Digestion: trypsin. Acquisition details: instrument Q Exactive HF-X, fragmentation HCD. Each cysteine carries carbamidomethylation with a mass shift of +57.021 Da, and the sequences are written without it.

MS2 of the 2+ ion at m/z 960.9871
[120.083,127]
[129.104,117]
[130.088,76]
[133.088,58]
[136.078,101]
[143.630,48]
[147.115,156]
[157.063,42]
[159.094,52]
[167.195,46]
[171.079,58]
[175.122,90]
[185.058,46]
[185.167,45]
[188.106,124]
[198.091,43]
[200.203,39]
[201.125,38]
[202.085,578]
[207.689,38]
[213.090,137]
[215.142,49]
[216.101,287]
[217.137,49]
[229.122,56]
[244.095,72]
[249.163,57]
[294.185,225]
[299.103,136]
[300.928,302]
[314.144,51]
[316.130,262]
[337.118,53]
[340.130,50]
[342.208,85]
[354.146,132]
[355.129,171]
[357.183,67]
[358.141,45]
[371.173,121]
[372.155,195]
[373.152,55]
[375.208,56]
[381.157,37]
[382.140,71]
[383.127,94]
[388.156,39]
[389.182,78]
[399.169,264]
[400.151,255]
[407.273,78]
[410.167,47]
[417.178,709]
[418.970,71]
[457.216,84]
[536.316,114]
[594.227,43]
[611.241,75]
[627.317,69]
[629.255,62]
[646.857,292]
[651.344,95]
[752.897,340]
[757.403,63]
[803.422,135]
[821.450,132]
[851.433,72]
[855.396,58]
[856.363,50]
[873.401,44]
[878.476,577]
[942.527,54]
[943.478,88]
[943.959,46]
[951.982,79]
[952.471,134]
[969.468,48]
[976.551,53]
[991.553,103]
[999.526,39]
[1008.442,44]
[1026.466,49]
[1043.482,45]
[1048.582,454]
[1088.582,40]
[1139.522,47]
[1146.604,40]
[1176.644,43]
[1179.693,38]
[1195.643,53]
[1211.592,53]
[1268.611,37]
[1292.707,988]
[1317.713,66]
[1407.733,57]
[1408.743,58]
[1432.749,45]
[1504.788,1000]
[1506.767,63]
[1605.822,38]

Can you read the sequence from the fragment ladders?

The neutral mass of the precursor (m/z 960.9871, 2+) is 1919.960 Da.

y series read C-terminus first; origin at water plus a proton (19.018):
y1 147.115: +128.097 = K
y2 294.185: +147.070 = F
y3 407.273: +113.088 = L/I
y4 536.316: +129.043 = E
y5 651.344: +115.028 = D
y7 821.450: +170.106 = a gap (could be A + V, or G + L/I, in either order)
y8 878.476: +57.026 = G
y9 991.553: +113.077 = L/I
y10 1048.582: +57.029 = G
y11 1195.643: +147.061 = F
y12 1292.707: +97.064 = P
y13 1407.733: +115.026 = D
y14 1504.788: +97.055 = P
What remains between the final y ion and the whole peptide (MH+)? 416.18 = residues not identified by this step

b series | from N-terminus | start H+ (1.007):
b2 202.085: +201.078 = a gap (could be N + S, in either order)
b3 316.130: +114.045 = N
b4 417.178: +101.048 = T
b6 629.255: +212.077 = a gap (could be D + P, in either order)

Combined: {201.078}NTPDPFGLG{170.106}DELFK. These steps give only the mass of each gap. L stands for leucine or isoleucine, which have the same mass.

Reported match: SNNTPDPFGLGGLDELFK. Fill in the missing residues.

Gap 201.078 -> SN (201.075)
Gap 170.106 -> GL (170.106)
Total: 1919.927 Da calculated, 1919.960 Da from the precursor.

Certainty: near certain, 99%
Peak labels: 1504.788: y14, 1292.707: y12, 417.178: b4, 202.085: b2, 878.476: y8, 1048.582: y10, 752.897: y14++, 646.857: y12++, 216.101: int. NT, 399.169: b4-H2O, 316.130: b3, 400.151: b4-NH3, 294.185: y2, 147.115: y1, 213.090: int. PD, 299.103: b3-NH3, 803.422: y15++, 952.471: precursor-NH3++, 821.450: y7, 120.083: immonium F, 188.106: int. NT-CO, 129.104: y1-H2O, 536.316: y4, 991.553: y9, 651.344: y5, 457.216: int. PDPF, 951.982: precursor-H2O++, 407.273: y3, 389.182: a4, 130.088: y1-NH3, 851.433: y16-H2O++, 629.255: b6, 1408.743: y13 isotope, 1407.733: y13, 229.122: int. LD, 375.208: int. FGLG, 1195.643: y11, 856.363: b8-NH3, 1026.466: b10-NH3, 1139.522: b12-H2O, 185.058: b2-NH3, 198.091: int. NT-H2O, 201.125: int. LD-CO